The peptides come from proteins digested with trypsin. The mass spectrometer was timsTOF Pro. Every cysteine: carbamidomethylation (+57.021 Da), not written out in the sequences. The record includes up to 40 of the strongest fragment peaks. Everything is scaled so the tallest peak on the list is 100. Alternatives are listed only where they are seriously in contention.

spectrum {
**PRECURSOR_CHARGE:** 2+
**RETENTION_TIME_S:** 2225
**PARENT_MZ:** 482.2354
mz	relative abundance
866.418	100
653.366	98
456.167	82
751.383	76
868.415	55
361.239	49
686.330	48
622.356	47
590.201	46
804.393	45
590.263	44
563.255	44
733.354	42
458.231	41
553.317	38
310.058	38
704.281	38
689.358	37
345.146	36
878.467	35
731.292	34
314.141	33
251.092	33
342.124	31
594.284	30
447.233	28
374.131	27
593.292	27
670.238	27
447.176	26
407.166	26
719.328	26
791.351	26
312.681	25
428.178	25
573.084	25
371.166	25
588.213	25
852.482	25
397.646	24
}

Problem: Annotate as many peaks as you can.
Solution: 361.239 y3, 622.356 y5, 751.383 y6, 866.418 y7, 342.124 b3, 456.167 b4, 704.281 b6

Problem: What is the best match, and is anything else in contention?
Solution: PDENFTLK
Probability correct: 98%
Competing matches: none close

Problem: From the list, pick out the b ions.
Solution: b3, b4 and b6.